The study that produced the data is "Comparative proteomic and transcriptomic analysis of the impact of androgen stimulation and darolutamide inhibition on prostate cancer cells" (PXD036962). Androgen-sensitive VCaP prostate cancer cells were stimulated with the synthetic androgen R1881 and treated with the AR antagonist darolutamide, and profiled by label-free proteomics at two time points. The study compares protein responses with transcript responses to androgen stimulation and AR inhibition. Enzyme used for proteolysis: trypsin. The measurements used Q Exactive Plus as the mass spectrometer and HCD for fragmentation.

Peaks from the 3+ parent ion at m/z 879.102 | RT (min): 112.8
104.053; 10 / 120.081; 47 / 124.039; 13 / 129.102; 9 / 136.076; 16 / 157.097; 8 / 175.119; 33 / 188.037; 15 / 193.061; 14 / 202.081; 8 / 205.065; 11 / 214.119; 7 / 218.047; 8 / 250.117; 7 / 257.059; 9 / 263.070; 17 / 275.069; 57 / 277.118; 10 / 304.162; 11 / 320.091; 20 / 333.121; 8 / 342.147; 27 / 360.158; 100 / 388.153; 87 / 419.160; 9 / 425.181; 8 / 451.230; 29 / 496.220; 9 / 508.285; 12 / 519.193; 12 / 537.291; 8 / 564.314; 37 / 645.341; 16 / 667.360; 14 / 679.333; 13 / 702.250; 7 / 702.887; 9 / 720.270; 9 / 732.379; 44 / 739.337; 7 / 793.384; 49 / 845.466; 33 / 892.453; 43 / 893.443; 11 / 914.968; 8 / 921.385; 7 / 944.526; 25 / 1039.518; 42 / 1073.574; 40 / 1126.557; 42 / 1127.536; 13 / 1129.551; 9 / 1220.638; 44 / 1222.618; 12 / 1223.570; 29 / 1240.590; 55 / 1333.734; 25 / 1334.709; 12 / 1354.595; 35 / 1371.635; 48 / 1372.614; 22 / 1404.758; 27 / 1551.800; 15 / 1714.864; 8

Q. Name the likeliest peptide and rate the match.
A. VGM(ox)DSTTVNYFALFEVISHSFVR
Probability correct: 99%
Alternative assignments: none found

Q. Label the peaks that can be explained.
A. 175.119 y1, 508.285 y4, 645.341 y5, 732.379 y6, 845.466 y7, 944.526 y8, 1073.574 y9, 537.291 y9++, 1220.638 y10, 1333.734 y11, 667.360 y11++, 1404.758 y12, 702.887 y12++, 1714.864 y14, 914.968 y15++, 157.097 b2, 419.160 b4, 921.385 b9, 129.102 a2, 320.091 int. GM(ox)D, 425.181 int. NYF, 496.220 int. NYFA, 104.053 imm M, 120.081 imm F, 136.076 imm Y

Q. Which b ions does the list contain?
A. b2, b4 and b9.

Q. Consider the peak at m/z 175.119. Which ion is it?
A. m/z 175.119 is identified as y1, representing the last residue (R), charge 1+.